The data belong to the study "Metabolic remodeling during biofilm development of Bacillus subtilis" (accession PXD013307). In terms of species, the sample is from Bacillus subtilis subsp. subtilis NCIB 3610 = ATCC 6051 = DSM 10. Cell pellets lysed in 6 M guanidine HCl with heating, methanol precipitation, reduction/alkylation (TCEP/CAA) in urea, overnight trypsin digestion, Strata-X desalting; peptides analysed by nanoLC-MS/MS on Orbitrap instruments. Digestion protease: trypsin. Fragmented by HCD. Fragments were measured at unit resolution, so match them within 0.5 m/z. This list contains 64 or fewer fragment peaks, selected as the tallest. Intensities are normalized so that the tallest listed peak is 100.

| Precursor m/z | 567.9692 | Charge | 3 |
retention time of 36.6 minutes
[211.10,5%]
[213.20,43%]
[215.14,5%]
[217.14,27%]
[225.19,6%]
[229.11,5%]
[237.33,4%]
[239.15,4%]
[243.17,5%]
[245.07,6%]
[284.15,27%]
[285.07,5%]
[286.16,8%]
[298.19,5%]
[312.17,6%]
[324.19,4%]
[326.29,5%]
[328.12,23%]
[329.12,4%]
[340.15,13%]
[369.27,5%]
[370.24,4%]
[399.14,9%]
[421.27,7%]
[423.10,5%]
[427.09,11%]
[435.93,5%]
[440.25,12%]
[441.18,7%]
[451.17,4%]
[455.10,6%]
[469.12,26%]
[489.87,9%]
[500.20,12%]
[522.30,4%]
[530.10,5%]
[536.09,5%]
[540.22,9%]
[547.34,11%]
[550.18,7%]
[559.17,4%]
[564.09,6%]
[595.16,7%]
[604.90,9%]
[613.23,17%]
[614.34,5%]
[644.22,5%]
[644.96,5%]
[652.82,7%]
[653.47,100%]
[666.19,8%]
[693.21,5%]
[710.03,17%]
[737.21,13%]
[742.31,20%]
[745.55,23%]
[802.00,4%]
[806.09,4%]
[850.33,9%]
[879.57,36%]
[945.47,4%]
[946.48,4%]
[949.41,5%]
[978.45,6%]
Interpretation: VLALPDDVHELSTHR
Confidence: secure, 99%
Modifications: none | Mass error: +0.7 ppm | Share of listed intensity explained: 52% | Bond coverage: 12 of 14 | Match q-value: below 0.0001 | Protein: Uncharacterized protein YxnB (yxnB, O34704) | Location: 6-20 | Taxon: Bacillus subtilis | Order taken from the database: S12-T13, H14-R15
Ions assigned:
[211.10,5%] <unassigned>
[213.20,43%] <b2>
[215.14,5%] <unassigned>
[217.14,27%] <unassigned>
[225.19,6%] <unassigned>
[229.11,5%] <unassigned>
[237.33,4%] <unassigned>
[239.15,4%] <unassigned>
[243.17,5%] <unassigned>
[245.07,6%] <unassigned>
[284.15,27%] <b3>
[285.07,5%] <unassigned>
[286.16,8%] <unassigned>
[298.19,5%] <unassigned>
[312.17,6%] <y2>
[324.19,4%] <unassigned>
[326.29,5%] <unassigned>
[328.12,23%] <unassigned>
[329.12,4%] <unassigned>
[340.15,13%] <unassigned>
[369.27,5%] <a4>
[370.24,4%] <unassigned>
[399.14,9%] <unassigned>
[421.27,7%] <unassigned>
[423.10,5%] <unassigned>
[427.09,11%] <unassigned>
[435.93,5%] <unassigned>
[440.25,12%] <y7++>
[441.18,7%] <unassigned>
[451.17,4%] <unassigned>
[455.10,6%] <unassigned>
[469.12,26%] <unassigned>
[489.87,9%] <y8++>
[500.20,12%] <y4>
[522.30,4%] <unassigned>
[530.10,5%] <unassigned>
[536.09,5%] <unassigned>
[540.22,9%] <unassigned>
[547.34,11%] <y9++>
[550.18,7%] <unassigned>
[559.17,4%] <unassigned>
[564.09,6%] <unassigned>
[595.16,7%] <unassigned>
[604.90,9%] <y10++>
[613.23,17%] <y5>
[614.34,5%] <y5 M+1>
[644.22,5%] <unassigned>
[644.96,5%] <unassigned>
[652.82,7%] <unassigned>
[653.47,100%] <y11++>
[666.19,8%] <unassigned>
[693.21,5%] <unassigned>
[710.03,17%] <y12++>
[737.21,13%] <unassigned>
[742.31,20%] <y6>
[745.55,23%] <y13++>
[802.00,4%] <y14++>
[806.09,4%] <unassigned>
[850.33,9%] <unassigned>
[879.57,36%] <y7>
[945.47,4%] <unassigned>
[946.48,4%] <unassigned>
[949.41,5%] <unassigned>
[978.45,6%] <y8>